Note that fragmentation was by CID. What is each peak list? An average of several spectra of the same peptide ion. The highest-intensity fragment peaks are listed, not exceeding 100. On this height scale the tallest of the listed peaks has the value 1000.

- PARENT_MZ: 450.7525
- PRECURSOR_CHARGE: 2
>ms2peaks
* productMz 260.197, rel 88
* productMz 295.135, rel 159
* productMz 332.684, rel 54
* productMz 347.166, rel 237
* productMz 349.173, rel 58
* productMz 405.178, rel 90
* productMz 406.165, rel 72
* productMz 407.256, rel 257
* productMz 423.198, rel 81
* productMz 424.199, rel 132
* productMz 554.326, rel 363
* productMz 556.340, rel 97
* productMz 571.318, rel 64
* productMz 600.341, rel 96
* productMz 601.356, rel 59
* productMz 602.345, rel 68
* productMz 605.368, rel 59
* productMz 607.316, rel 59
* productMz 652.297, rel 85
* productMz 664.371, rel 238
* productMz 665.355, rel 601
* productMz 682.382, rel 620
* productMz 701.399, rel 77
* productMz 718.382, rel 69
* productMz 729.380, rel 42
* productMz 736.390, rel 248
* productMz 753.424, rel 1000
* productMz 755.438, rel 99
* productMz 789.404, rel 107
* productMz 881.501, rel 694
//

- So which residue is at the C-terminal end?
  Lysine (K)

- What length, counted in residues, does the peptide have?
  Number of residues: 7.

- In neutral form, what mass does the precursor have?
  First m/z − 1.00728, then × 2: 899.490 Da.

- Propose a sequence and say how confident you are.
  FAQFFIK
Estimated confidence: 0.99
Other contenders: n/a

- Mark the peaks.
  753.42 (y6) | 682.38 (y5) | 665.36 (y5-NH3) | 554.33 (y4) | 407.26 (y3) | 347.17 (b3) | 295.14 (int(FF)) | 260.20 (y2) | 423.20 (int(QFF))

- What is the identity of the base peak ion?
  m/z 753.424 is assigned as y6, that is, the last 6 residues (AQFFIK), charge 1+.

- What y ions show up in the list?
  y2, y3, y4, y5 and y6.